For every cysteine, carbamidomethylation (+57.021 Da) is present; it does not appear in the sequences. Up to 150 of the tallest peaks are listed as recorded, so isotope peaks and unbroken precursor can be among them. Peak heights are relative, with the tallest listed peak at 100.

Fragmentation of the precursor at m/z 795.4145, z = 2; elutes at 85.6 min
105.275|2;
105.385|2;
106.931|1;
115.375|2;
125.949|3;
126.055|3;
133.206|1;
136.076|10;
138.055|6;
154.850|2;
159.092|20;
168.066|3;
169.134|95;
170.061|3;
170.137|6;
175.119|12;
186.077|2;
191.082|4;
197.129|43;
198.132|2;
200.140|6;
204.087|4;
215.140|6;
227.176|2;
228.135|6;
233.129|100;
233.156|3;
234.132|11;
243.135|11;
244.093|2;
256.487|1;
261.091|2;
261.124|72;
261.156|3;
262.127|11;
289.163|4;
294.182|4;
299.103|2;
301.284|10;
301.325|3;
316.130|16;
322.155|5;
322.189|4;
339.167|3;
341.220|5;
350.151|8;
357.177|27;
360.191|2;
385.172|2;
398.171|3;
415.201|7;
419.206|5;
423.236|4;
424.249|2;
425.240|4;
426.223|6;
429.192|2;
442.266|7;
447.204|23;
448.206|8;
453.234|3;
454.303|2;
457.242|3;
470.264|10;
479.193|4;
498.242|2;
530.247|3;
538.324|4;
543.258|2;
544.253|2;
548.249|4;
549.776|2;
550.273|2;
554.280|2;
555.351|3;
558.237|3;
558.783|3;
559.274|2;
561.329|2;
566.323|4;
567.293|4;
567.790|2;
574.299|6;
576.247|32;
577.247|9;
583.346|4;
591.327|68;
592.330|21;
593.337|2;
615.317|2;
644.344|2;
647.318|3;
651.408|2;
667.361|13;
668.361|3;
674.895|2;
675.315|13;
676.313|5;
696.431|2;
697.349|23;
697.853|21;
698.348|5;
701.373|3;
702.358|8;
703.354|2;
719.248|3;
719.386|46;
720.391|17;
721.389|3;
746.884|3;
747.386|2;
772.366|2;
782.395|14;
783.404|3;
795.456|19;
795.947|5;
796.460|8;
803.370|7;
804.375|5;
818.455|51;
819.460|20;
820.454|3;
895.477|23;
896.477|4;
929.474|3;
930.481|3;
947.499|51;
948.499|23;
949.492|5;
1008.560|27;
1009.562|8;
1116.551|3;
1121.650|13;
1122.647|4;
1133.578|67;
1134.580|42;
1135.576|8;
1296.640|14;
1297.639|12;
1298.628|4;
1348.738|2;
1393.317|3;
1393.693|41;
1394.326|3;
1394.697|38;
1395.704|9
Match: PVPYWEVQPATFR [0.99]
Modifications: none
Molecular formula: C77H108N18O19
Precursor error: +6.7 ppm
Bonds covered: 11 of 12
Source protein: Biglycan (BGN, P21810)
Location: 341-353
Cleavage: one end was not made by the enzyme
Matched peaks:
* 233.129 = int(PY-CO)
* 169.134 = a2
* 261.124 = int(PY)
* 591.327 = y5
* 1133.578 = y9
* 818.455 = y7
* 947.499 = y8
* 719.386 = y6
* 197.129 = b2
* 1134.580 = y9 13C
* 1393.693 = y11
* 1394.697 = y11 13C
* 576.247 = int(PYWE)
* 357.177 = int(EVQ)
* 948.499 = y8 13C
* 697.349 = y11 2+
* 447.204 = int(PYW)
* 697.853 = y11 2+ 13C
* 592.330 = y5 13C
* 819.460 = y7 13C
* 159.092 = imm W
* 720.391 = y6 13C
* 316.130 = int(WE)
* 1296.640 = y10
* 675.315 = int(PYWEV)
* 175.119 = y1
* 1297.639 = y10 13C
* 234.132 = int(PY-CO) 13C
* 262.127 = int(PY) 13C
* 136.076 = imm Y
* 577.247 = int(PYWE) 13C
* 1395.704 = y11 13C2
* 1135.576 = y9 13C2
* 350.151 = int(YW)
* 448.206 = int(PYW) 13C
* 702.358 = y6-NH3
* 415.201 = int(WEV)
* 803.370 = int(PYWEVQ)
* 170.137 = a2 13C
* 228.135 = int(VQ)
* 200.140 = int(VQ-CO)
* 574.299 = y5-NH3
* 676.313 = int(PYWEV) 13C
* 322.155 = int(YW-CO)
* 804.375 = int(PYWEVQ) 13C
* 294.182 = b3
* 423.236 = y3
* 479.193 = int(YWE)
* 322.189 = y2
* 567.293 = y9 2+
* 701.373 = y6-H2O
* 558.783 = y9-NH3 2+
* 339.167 = int(EVQ-H2O)
* 746.884 = y12 2+
* 721.389 = y6 13C2
* 1116.551 = y9-NH3
* 457.242 = b4
* 543.258 = int(WEVQ)
* 747.386 = y12 2+ 13C
* 198.132 = b2 13C
* 360.191 = int(VPY)
* 567.790 = y9 2+ 13C
* 772.366 = b6
* 593.337 = y5 13C2

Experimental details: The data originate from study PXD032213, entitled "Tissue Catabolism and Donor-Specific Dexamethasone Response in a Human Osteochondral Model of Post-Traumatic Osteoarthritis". Taxon: Homo sapiens. Recorded for this sample: material: articular cartilage; clinical group: normal (Collins grade 0-1); treatment: no treatment; time: 21 days culture; medium: low-glucose phenol red-free DMEM. Digest: trypsin. Fragmentation by HCD; spectra measured on Q Exactive HF-X.